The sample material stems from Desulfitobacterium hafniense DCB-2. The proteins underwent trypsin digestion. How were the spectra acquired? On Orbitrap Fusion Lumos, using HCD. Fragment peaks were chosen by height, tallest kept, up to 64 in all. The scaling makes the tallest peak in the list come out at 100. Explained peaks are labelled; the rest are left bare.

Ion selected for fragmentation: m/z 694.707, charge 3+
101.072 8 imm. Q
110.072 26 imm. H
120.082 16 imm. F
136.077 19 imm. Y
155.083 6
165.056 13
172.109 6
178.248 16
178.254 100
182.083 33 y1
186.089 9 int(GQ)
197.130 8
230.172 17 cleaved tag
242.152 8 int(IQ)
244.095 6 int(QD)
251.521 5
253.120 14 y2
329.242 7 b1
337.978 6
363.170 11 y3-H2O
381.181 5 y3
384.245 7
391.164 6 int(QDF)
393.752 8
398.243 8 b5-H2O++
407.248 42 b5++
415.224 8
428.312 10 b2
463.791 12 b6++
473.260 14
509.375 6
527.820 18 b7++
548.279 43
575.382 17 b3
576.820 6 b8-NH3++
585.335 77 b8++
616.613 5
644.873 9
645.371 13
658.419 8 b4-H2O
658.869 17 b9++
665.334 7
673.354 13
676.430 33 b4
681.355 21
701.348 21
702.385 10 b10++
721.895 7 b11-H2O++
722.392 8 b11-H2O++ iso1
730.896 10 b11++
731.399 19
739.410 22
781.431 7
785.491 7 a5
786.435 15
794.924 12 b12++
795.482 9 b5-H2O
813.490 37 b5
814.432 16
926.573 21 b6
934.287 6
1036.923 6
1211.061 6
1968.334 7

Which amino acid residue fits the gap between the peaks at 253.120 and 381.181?
Gap of 128.061 observed, consistent with residue mass 128.059 for glutamine (Q).

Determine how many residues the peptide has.
Its length is 16 residues.

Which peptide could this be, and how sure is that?
#1 [TMT6plex]-VVFTHIQDFSGQIQAY [99%]

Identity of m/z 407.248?
Peak m/z 407.248 -> b5++: the first 5 residues (VVFTH), charge 2+.

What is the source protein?
Lysine--tRNA ligase (lysS, B8FZE8), residues 66 to 81.

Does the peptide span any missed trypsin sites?
None present.